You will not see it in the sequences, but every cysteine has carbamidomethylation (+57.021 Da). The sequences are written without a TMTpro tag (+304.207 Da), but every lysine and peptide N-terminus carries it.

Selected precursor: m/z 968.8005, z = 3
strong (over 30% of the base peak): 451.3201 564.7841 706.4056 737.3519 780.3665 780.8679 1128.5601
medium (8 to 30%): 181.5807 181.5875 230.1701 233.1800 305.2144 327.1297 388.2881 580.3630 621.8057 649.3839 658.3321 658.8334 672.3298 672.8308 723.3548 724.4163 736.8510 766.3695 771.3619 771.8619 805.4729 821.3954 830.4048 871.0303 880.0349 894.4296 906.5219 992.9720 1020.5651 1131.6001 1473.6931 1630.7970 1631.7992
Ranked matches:
#1 RNTSSYDNTESVQNTVGS[+79.9663]EK (confidence 0.98)
Calculated mass: 2903.3795 Da; Precursor mass error: +0.1 ppm; Bonds covered: 7 of 19; Protein: Patatin-like phospholipase, putative (PF3D7_0209100, O96176); Residues: 160-179; Organism: Plasmodium falciparum; Measured neutral mass: 2903.380 Da; Stretches of unproven order: R1-D7, V12-S18
Labelled peaks: 305.2144 (intact tag), 451.3201 (y1), 564.7841 (b7^2), 580.3630 (y2), 621.8057 (b8^2), 649.3839 (y3-H3PO4), 672.3298 (b9^2), 672.8308 (b9^2+i), 706.4056 (y4-H3PO4), 736.8510 (b10^2), 737.3519 (b10^2+i), 771.3619 (b11-H2O^2), 771.8619 (b11-H2O^2+i), 780.3665 (b11^2), 780.8679 (b11^2+i), 805.4729 (y5-H3PO4), 821.3954 (b12-NH3^2), 906.5219 (y6-H3PO4), 1020.5651 (y7-H3PO4), 1128.5601 (b7)

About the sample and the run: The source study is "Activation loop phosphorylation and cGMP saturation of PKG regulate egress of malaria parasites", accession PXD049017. The sample was sourced from Plasmodium falciparum 3D7. Sample conditions: strain: 3D7; material: schizonts; treatment: compound 2 for 2 h then washout for 15 min; extract: phosphopeptides (SMOAC TiO2 and Fe-NTA), high pH reversed-phase fraction; tmt mix: PKG-GFP control, pkg T695A and pkg T695E lines (rapamycin treated), 3 biological x 2 technical replicates; fraction: 4. Enzyme used for proteolysis: trypsin. Mass spectrometer Orbitrap Eclipse, fragmentation HCD.